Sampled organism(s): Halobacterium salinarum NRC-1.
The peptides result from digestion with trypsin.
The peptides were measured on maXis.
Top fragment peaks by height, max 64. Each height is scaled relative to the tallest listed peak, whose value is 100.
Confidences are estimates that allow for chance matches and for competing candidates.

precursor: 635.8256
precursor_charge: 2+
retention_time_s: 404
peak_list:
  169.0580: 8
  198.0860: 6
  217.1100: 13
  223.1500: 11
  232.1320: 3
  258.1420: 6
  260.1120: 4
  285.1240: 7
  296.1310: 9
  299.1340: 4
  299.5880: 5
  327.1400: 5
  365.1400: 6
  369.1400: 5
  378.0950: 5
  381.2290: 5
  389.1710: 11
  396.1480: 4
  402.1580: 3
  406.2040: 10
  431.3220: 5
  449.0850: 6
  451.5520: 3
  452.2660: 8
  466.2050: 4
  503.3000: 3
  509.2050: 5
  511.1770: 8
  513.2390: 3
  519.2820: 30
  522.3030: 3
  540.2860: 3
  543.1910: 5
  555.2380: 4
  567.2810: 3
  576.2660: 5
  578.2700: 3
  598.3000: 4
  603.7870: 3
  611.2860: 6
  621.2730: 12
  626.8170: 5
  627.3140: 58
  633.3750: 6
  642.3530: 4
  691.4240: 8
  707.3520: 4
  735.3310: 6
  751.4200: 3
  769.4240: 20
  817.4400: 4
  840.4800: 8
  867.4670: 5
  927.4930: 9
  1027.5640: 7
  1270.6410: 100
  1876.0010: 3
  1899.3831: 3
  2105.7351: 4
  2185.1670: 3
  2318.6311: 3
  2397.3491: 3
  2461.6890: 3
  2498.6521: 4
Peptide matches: {"QGSASAHILSSGR": "probable, 90%"}
Modifications: none
Error: -4.7 ppm
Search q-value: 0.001
Protein: Cell surface glycoprotein (csg, P0DME1)
Location: 610-622
Taxon: Halobacterium salinarum
Neutral mass: 1269.637 Da
Order not shown by the fragments: Q1-A4, H7-I8, S10-R13
Annotated peaks: 169.0580 (b2-17); 296.1310 (int. SAH); 389.1710 (y4-17); 406.2040 (y4); 519.2820 (y5); 621.2730 (b7-18); 626.8170 (parent-18(2+)); 627.3140 (parent-17(2+)); 735.3310 (b8-17); 751.4200 (y7-18); 769.4240 (y7); 840.4800 (y8); 927.4930 (y9); 1270.6410 (parent)